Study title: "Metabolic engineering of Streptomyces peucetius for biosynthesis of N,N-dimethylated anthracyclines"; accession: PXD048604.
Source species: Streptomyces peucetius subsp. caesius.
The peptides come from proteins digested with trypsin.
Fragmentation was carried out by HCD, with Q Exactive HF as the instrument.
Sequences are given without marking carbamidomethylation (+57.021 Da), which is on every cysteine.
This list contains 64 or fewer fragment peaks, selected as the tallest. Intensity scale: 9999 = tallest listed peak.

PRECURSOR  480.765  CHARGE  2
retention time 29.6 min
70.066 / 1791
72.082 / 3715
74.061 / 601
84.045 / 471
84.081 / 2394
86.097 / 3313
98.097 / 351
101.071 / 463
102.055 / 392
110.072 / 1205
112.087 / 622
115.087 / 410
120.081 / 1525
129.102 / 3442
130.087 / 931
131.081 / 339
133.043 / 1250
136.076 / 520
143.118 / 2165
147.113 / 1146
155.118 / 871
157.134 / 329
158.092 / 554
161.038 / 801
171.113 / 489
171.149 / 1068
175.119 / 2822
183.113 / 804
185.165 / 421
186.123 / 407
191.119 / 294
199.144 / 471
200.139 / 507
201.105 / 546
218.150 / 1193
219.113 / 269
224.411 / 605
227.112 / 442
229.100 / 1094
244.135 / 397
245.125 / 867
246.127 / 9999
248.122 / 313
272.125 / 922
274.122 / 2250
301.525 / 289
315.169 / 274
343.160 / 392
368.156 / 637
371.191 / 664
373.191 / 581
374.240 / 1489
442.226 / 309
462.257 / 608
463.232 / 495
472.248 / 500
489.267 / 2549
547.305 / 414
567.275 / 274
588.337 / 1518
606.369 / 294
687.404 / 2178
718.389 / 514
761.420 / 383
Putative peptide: CIVVN(+0.98)GVAK (99%)
Calculated monoisotopic mass: 959.5110 Da; Intensity explained: 64%; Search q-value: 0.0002
Labelled peaks:
m/z 72.082: immonium V
m/z 84.081: immonium K-NH3
m/z 86.097: immonium L/I
m/z 129.102: y1-H2O+
m/z 130.087: y1-NH3+
m/z 133.043: a1+
m/z 143.118: int(VA-CO)
m/z 147.113: y1+
m/z 171.113: int(VA)
m/z 171.149: int(VV-CO)
m/z 199.144: int(VV)
m/z 200.139: y2-H2O+
m/z 218.150: y2+
m/z 246.127: a2+
m/z 272.125: int(VN(+0.98)G)
m/z 274.122: b2+
m/z 343.160: int(N(+0.98)GVA)
m/z 371.191: int(VVN(+0.98)G)
m/z 373.191: b3+
m/z 374.240: y4+
m/z 472.248: parent-NH3++
m/z 489.267: y5+
m/z 588.337: y6+
m/z 687.404: y7+